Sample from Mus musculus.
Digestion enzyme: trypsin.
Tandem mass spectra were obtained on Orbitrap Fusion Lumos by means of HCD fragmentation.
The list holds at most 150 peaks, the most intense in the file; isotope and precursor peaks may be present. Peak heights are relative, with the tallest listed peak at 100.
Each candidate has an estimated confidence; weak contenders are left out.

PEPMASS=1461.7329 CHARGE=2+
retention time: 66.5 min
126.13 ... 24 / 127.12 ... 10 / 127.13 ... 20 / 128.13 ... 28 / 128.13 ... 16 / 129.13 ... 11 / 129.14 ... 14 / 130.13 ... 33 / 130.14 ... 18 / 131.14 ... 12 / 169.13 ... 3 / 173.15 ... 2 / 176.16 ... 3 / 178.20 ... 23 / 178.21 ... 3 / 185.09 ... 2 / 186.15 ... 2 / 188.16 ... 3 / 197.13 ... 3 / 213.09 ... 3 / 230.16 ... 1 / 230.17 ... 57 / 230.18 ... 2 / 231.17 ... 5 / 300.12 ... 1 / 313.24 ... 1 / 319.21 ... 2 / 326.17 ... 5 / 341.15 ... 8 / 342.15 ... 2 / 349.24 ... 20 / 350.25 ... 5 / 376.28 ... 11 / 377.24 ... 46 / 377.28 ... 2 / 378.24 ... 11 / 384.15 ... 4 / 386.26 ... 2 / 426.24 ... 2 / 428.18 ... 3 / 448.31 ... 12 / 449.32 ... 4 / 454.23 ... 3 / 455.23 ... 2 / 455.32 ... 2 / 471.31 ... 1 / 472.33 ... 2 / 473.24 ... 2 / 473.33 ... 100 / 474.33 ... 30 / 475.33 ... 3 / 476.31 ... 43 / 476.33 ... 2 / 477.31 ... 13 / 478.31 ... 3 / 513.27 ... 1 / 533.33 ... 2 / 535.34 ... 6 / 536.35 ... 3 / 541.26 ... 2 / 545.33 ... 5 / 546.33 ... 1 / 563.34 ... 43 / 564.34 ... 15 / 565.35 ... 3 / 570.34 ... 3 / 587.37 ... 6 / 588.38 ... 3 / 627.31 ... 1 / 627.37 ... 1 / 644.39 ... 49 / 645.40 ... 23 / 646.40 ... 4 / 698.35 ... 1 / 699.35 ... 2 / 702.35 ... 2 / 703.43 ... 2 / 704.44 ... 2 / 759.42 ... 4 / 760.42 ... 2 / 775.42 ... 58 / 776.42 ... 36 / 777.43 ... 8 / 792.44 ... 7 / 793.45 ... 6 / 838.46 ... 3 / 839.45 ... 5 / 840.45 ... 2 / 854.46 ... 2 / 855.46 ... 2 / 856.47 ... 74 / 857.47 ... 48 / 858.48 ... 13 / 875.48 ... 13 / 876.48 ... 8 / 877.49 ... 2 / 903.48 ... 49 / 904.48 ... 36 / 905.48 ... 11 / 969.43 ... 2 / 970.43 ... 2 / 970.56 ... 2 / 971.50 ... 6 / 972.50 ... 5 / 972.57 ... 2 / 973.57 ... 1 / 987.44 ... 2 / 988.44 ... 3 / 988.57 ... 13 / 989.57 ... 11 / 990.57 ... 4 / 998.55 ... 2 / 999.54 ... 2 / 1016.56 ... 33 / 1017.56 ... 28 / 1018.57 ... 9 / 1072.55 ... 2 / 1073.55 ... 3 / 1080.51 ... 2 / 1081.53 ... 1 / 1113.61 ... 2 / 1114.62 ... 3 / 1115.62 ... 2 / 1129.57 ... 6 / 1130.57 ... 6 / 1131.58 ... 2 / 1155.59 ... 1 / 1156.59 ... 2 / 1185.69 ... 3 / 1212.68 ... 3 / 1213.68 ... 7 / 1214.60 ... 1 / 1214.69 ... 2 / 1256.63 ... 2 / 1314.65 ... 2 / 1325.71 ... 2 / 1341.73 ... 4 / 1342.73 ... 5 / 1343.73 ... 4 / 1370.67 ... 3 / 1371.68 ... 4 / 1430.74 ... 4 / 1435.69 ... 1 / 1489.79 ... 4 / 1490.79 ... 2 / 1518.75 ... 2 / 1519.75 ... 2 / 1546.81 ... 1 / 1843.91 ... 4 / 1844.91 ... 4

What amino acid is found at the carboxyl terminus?
The residue is lysine (K).

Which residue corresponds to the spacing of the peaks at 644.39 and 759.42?
The interval measures 115.03 and matches aspartate (D), residue mass 115.03.

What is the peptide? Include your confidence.
[TMT6plex]-FVSPDQLPVEFGGTM[Oxidation]TDPDGNPK[TMT6plex]
Estimated confidence: 99%

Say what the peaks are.
126.13: tag reporter, 127.12: tag reporter, 127.13: tag reporter, 128.13: tag reporter, 128.13: tag reporter, 129.13: tag reporter, 129.14: tag reporter, 130.13: tag reporter, 130.14: tag reporter, 131.14: tag reporter, 169.13: internal PV-28, 185.09: internal SP, 197.13: internal PV, 213.09: internal PD, 230.17: intact tag, 231.17: intact tag 13C, 300.12: internal SPD, 326.17: internal PVE, 341.15: internal PDQ, 342.15: internal PDQ 13C, 349.24: a1, 350.25: a1 13C, 376.28: y1, 377.24: b1, 377.28: y1 13C, 378.24: b1 13C, 384.15: internal PDGN, 428.18: internal SPDQ, 448.31: a2, 449.32: a2 13C, 454.23: internal PDQL, 455.32: y2-18, 473.24: internal PVEF, 473.33: y2, 474.33: y2 13C, 475.33: y2 13C2, 476.31: b2, 476.33: y2 13C3, 477.31: b2 13C, 478.31: b2 13C2, 535.34: a3, 536.35: a3 13C, 545.33: b3-18, 546.33: b3-18 13C, 563.34: b3, 564.34: b3 13C, 565.35: b3 13C2, 570.34: y3-17, 587.37: y3, 588.38: y3 13C, 627.37: y4-17, 644.39: y4, 645.40: y4 13C, 646.40: y4 13C2, 759.42: y5, 760.42: y5 13C, 775.42: b5, 776.42: b5 13C, 777.43: b5 13C2, 838.46: y6-18, 839.45: y6-17, 856.47: y6, 857.47: y6 13C, 858.48: y6 13C2, 875.48: a6, 876.48: a6 13C, 877.49: a6 13C2, 903.48: b6, 904.48: b6 13C, 905.48: b6 13C2, 971.50: y7, 972.50: y7 13C, 988.57: a7, 989.57: a7 13C, 990.57: a7 13C2, 998.55: b7-18, 999.54: b7-17, 1016.56: b7, 1017.56: b7 13C, 1018.57: b7 13C2, 1072.55: y8, 1113.61: b8, 1155.59: y9-64, 1156.59: y9-64 13C, 1212.68: b9, 1256.63: y10-64, 1341.73: b10, 1342.73: b10 13C, 1343.73: b10 13C2, 1370.67: y12-64, 1371.68: y12-64 13C

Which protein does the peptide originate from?
SEC14-like protein 4 (Sec14l4, Q8R0F9), residues 231 to 253.

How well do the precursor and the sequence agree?
Calculation gives m/z 1461.7334, hence an error of -0.3 ppm.

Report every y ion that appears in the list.
y1, y2, y3, y4, y5, y6, y7 and y8.

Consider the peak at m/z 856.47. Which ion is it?
The peak at m/z 856.47 comes from y6, that is, the last 6 residues (PDGNPK), charge 1+.